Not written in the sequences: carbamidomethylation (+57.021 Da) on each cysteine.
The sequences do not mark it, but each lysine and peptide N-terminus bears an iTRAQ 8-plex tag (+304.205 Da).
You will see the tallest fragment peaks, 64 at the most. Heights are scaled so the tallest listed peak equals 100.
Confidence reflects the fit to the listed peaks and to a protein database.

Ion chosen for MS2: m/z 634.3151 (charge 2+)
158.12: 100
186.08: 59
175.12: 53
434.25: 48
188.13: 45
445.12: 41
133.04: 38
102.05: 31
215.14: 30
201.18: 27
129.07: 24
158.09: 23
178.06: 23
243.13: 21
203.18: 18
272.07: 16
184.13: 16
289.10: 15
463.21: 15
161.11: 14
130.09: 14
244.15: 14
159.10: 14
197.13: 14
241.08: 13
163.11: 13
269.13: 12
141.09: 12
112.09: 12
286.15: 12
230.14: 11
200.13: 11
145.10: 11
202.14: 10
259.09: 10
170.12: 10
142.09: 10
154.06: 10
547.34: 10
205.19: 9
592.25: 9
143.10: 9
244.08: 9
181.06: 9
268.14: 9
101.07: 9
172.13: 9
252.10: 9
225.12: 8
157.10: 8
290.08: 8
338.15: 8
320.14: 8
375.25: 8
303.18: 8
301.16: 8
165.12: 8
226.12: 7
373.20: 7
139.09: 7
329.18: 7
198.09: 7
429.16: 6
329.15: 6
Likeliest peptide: ELEECQR [95%]
Modifications: only the fixed ones | Formula: C44[13C]7H86N15[15N]O19S | Theoretical neutral mass: 1266.6181 Da | Backbone bonds with an ion: 6 of 6 | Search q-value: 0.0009 | Protein: E3 ubiquitin-protein ligase CHIP (Stub1, A6HD62) | Location: 177-183 | Observed mass: 1266.616 Da | Order not shown by the fragments: none
Peak assignments:
158.12: 100 "none"
186.08: 59 "none"
175.12: 53 "y1"
434.25: 48 "b1"
188.13: 45 "none"
445.12: 41 "none"
133.04: 38 "imm C(cam)"
102.05: 31 "imm E"
215.14: 30 "none"
201.18: 27 "none"
129.07: 24 "none"
158.09: 23 "y1-NH3"
178.06: 23 "none"
243.13: 21 "none"
203.18: 18 "none"
272.07: 16 "none"
184.13: 16 "none"
289.10: 15 "none"
463.21: 15 "y3"
161.11: 14 "none"
130.09: 14 "none"
244.15: 14 "none"
159.10: 14 "none"
197.13: 14 "none"
241.08: 13 "none"
163.11: 13 "none"
269.13: 12 "none"
141.09: 12 "none"
112.09: 12 "imm R-NH3"
286.15: 12 "y2-NH3"
230.14: 11 "none"
200.13: 11 "none"
145.10: 11 "none"
202.14: 10 "none"
259.09: 10 "none"
170.12: 10 "none"
142.09: 10 "none"
154.06: 10 "none"
547.34: 10 "b2"
205.19: 9 "none"
592.25: 9 "y4"
143.10: 9 "none"
244.08: 9 "none"
181.06: 9 "none"
268.14: 9 "none"
101.07: 9 "imm Q"
172.13: 9 "none"
252.10: 9 "none"
225.12: 8 "none"
157.10: 8 "none"
290.08: 8 "none"
338.15: 8 "none"
320.14: 8 "none"
375.25: 8 "none"
303.18: 8 "y2"
301.16: 8 "none"
165.12: 8 "none"
226.12: 7 "none"
373.20: 7 "none"
139.09: 7 "none"
329.18: 7 "none"
198.09: 7 "none"
429.16: 6 "none"
329.15: 6 "none"

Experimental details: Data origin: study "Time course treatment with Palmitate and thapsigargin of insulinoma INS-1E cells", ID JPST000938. The sample is from Rattus rattus. The sample: material: INS-1E insulinoma cells; strain: INS-1E. The protease used was trypsin. Spectra were recorded on LTQ Orbitrap Velos using HCD fragmentation.